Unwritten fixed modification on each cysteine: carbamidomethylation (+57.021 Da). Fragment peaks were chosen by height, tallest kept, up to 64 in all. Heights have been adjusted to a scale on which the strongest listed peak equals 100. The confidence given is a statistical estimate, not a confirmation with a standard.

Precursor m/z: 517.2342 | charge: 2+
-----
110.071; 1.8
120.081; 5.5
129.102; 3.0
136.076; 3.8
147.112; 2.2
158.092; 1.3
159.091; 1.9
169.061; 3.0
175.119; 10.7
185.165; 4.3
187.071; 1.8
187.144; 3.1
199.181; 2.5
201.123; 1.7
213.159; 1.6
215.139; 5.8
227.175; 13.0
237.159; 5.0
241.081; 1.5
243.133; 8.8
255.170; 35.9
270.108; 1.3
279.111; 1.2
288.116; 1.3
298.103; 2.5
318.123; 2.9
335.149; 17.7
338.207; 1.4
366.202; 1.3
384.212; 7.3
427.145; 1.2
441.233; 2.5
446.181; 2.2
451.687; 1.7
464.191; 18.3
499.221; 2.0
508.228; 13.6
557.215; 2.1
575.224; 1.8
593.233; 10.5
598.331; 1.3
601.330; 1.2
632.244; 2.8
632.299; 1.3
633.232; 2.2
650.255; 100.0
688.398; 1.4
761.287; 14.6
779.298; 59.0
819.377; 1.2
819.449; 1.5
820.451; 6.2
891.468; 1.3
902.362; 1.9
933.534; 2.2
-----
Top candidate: (+27.99)-LLEGEECR [moderate, 80%]
Observed mass: 1032.454 Da
Annotation:
y1 +R	175.119
y2 +C	335.149
y3 +E	464.191
y4 +E	593.233
y5 +G	650.255
y6 +E	779.298
b2 +(+27.99)-LL	255.170
b3 +E	384.212
b4 +G	441.233
y1-NH3	158.092
y2-NH3	318.123
y3-H2O	446.181
y4-H2O	575.224
y4-H2O++	288.116
y5-H2O	632.244
y5-NH3	633.232
y6-H2O	761.287
b2-H2O	237.159
b3-H2O	366.202
a2	227.175
parent-H2O++	508.228
EG-H2O internal	169.061
EG internal	187.071
LE-CO internal	215.139
LE internal	243.133

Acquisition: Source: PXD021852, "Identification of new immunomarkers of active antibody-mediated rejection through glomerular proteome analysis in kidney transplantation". Sampled organism(s): Homo sapiens. Recorded for this sample: material: laser-microdissected glomeruli from FFPE kidney allograft biopsy. The proteins had been digested by trypsin. The instrument in this experiment was Orbitrap Fusion Lumos.